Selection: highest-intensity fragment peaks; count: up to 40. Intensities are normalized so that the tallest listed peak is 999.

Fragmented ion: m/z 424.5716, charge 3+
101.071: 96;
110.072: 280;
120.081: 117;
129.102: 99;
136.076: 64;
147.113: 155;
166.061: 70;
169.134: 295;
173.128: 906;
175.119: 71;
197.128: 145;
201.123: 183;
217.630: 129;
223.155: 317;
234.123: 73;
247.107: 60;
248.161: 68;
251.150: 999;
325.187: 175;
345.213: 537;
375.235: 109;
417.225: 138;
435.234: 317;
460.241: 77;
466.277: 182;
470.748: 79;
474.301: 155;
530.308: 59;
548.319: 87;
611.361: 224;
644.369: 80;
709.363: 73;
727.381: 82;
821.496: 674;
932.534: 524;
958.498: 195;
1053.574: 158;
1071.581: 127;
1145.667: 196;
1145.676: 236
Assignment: SLLHTFLDPTK 99%
PTMs: none; Molecular formula: C59H94N14O17; Error: +0.7 ppm; Explained intensity: 35%; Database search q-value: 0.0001; Residues whose order the peaks leave open: S1-L2, H4-L7
Fragment annotation:
101.071: 96 none;
110.072: 280 imm H;
120.081: 117 imm F;
129.102: 99 y1-H2O;
136.076: 64 none;
147.113: 155 y1;
166.061: 70 none;
169.134: 295 none;
173.128: 906 a2;
175.119: 71 none;
197.128: 145 none;
201.123: 183 b2;
217.630: 129 none;
223.155: 317 none;
234.123: 73 none;
247.107: 60 none;
248.161: 68 y2;
251.150: 999 none;
325.187: 175 none;
345.213: 537 y3;
375.235: 109 none;
417.225: 138 none;
435.234: 317 none;
460.241: 77 y4;
466.277: 182 none;
470.748: 79 y8-H2O++;
474.301: 155 none;
530.308: 59 none;
548.319: 87 none;
611.361: 224 none;
644.369: 80 none;
709.363: 73 none;
727.381: 82 none;
821.496: 674 none;
932.534: 524 none;
958.498: 195 y8;
1053.574: 158 y9-H2O;
1071.581: 127 y9;
1145.667: 196 none;
1145.676: 236 none

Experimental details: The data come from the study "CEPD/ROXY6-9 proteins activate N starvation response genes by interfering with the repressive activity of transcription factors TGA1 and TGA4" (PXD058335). The sample is from Arabidopsis thaliana. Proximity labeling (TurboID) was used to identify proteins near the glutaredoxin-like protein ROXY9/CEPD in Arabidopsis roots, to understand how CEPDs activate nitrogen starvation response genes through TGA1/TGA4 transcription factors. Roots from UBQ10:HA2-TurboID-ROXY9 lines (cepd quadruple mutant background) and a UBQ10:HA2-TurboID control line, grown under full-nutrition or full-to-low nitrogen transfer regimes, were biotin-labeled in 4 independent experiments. The digest was prepared with trypsin. Data acquired on Q Exactive HF. Fragment peaks have been charge-reduced to 1+ wherever their charge could be determined.